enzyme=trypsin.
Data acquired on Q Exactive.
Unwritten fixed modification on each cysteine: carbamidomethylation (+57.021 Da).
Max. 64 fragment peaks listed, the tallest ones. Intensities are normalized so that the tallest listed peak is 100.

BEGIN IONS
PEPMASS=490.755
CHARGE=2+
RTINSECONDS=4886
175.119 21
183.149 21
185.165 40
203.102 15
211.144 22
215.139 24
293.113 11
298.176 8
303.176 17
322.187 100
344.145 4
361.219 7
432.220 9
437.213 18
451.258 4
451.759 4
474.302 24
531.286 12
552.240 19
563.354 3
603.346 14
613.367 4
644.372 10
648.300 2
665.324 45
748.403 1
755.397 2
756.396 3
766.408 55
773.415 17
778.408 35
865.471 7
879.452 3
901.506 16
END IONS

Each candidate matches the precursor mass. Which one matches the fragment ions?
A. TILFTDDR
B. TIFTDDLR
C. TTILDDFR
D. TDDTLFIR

Answer: C

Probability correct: 0.99
Annotated peaks: y1 175.119; y2 322.187; y3 437.213; y4 552.240; y5 665.324; y6 778.408; y7 879.452; b2 203.102; y5-NH3 648.300; b3-H2O 298.176; int(TI) 215.139; int(LDD) 344.145
Another precursor seems to contribute: LEPLIKEIVEQR [z=3] - y2 303.176; y3 432.220; y4 531.286; y5 644.372; y6 773.415; y7 901.506